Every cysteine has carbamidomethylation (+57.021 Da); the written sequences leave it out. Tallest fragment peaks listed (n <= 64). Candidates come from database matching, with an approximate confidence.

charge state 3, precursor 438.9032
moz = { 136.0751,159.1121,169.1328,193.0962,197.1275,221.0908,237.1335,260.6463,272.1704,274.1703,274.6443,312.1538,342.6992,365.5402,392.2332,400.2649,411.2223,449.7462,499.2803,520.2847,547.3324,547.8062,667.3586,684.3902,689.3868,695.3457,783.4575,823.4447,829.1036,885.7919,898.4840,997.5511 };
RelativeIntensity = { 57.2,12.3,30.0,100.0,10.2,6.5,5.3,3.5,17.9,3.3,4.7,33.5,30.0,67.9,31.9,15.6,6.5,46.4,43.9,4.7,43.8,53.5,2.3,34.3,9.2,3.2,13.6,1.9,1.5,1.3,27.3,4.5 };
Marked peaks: 272.17: y2 +PR, 400.26: y3 +K, 547.33: y4 +F, 274.17: y4^2, 684.39: y5 +H, 342.70: y5^2, 783.46: y6 +V, 392.23: y6^2, 898.48: y7 +D, 449.75: y7^2, 997.55: y8 +V, 499.28: y8^2, 547.81: y9^2 +P, 365.54: y9^3, 221.09: b2 +GY, 667.36: y5-17, 193.10: a2, 169.13: internal-PV-28, 197.13: internal-PV, 237.13: internal-VH, 312.15: internal-PVD, 411.22: internal-PVDV, 695.35: internal-PVDVHF, 136.08: Imm-Y
Peptide candidates:
  GYPVDVHFKPR [99%]
Formula: C62H91N17O15
Monoisotopic mass: 1313.6881 Da
Error: -0.2 ppm
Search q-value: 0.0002
Protein match: Flavin-binding monooxygenase (MSMEI_1992, I7FI54)
Residues: 281-291
Observed mass: 1313.688 Da

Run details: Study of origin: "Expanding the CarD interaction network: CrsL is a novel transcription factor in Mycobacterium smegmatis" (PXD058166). Taxonomy: Mycolicibacterium smegmatis. Sample details: material: cells; genotype: CarD-FLAG; treatment: anhydrotetracycline induction; dose: 1 ng/mL anhydrotetracycline; time: stationary phase (24 h); medium: Middlebrook 7H9 with 0.2% glycerol and 0.05% Tween 80; extract: anti-FLAG immunoprecipitation eluate. Peptides were produced with trypsin as the protease. Instrument used: Orbitrap Fusion Lumos. Fragmentation used: HCD.